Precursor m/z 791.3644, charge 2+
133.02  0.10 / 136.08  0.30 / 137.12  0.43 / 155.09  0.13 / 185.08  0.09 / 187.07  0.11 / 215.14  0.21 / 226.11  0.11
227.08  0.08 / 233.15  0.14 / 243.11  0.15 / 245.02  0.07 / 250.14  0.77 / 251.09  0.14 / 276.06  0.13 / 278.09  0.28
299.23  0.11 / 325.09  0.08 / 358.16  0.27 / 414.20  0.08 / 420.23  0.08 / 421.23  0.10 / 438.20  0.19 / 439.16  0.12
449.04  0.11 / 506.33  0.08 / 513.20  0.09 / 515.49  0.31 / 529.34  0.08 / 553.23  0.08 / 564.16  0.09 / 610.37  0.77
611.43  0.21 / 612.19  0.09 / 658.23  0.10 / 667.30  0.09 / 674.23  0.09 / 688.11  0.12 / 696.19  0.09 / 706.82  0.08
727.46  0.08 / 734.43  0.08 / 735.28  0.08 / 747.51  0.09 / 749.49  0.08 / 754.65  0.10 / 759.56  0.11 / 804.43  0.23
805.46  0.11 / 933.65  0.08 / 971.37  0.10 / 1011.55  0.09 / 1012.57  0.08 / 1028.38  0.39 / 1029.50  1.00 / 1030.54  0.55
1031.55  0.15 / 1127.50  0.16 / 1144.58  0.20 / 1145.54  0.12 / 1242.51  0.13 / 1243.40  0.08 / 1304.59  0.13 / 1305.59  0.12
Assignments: 155.09 is y1 +K[+8.0142], 325.09 is y3 +GL, 513.20 is y5 +ST, 610.37 is y6 +P, 747.51 is y7 +H, 804.43 is y8 +G, 1029.50 is y10 +PQ, 515.49 is y10^2, 1144.58 is y11 +D, 1304.59 is y12 +C[+57.0215], 734.43 is y13^2 +Y, 278.09 is b2 +NY, 438.20 is b3 +C[+57.0215], 553.23 is b4 +D, 137.12 is y1-H2O, 1011.55 is y10-H2O, 506.33 is y10-H2O^2, 1127.50 is y11-NH3, 421.23 is b3-NH3, 250.14 is a2, 136.08 is imm Y, 611.43 is y6 M+1, 805.46 is y8 M+1, 1030.54 is y10 M+1, 1145.54 is y11 M+1, 1305.59 is y12 M+1
ID: NYC[+57.0215]DPQGHPSTGLK[+8.0142] [99%]
Modifications: carbamidomethylation on C3 and a heavy SILAC label on K14 | Chemical formula: C60[13C]6H100N18[15N]2O23S | Error: +0.6 ppm | Order taken from the database: P5-Q6, S10-T11, G12-L13

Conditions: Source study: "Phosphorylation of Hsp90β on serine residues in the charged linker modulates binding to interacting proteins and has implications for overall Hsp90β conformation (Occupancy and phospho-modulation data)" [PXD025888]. Derived from Homo sapiens. The measurements were made on Orbitrap Fusion. The fragment scans are low resolution (about ±0.5 m/z).